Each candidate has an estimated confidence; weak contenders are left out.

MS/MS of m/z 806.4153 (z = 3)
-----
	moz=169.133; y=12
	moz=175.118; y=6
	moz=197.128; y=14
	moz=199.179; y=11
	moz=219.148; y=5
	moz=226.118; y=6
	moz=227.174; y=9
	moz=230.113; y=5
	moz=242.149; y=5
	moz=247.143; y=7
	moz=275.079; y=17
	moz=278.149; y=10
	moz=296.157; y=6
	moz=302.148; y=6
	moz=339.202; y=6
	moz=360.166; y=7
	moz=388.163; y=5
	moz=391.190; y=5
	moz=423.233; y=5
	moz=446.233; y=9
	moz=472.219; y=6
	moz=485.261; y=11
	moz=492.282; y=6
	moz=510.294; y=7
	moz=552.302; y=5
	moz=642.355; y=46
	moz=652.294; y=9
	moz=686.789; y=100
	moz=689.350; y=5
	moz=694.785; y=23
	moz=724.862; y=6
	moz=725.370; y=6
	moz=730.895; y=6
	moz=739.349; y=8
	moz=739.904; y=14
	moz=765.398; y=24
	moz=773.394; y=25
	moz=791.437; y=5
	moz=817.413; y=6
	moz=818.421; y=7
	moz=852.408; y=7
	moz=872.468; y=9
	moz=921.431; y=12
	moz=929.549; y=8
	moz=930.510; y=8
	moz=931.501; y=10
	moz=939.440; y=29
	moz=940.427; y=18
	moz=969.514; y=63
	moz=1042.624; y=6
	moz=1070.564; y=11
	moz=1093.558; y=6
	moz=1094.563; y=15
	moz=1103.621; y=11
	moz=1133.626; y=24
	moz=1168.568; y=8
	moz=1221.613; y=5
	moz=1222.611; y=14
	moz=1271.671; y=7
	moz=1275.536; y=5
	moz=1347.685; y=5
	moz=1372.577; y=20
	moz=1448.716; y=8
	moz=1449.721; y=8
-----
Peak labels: 446.23 -> y5 | 642.36 -> y7 | 773.39 -> y8 | 872.47 -> y9 | 969.51 -> y10 | 485.26 -> y10²⁺ | 1070.56 -> y11 | 739.90 -> y15²⁺ | 652.29 -> b6 | 852.41 -> b8 | 939.44 -> b9 | 1347.69 -> b13 | 1448.72 -> b14 | 724.86 -> b14²⁺ | 730.90 -> y15-H2O²⁺ | 921.43 -> b9-H2O | 510.29 -> int. PPTLT | 725.37 -> b14²⁺ 13C | 1449.72 -> b14 13C
Candidate sequences:
#1 KEGSYSSLSPPTLTPVMPVNAGGK (prob. 90%)
PTMs: none
Theoretical neutral mass: 2416.2308 Da
Precursor mass error: -2.8 ppm
Explained intensity: 36%
Bond coverage: 9 of 23
Source protein: Probable JmjC domain-containing histone demethylation protein 2C (JMJD1C, Q15652)
Location: 1220-1243
Taxon: Homo sapiens
Order not fixed by the main ion series: K1-S6, S7-L8, P10-L13, P18-V19, N20-K24

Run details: Derived from Homo sapiens. Recorded for this sample: strain: K562; treatment: none (nuclear proteome); extract: nuclear extract, FASP digest; method: label-free, SAX fractionation; fraction: SAX pH 11. Digestion protease: trypsin. Method used for fragmentation: HCD.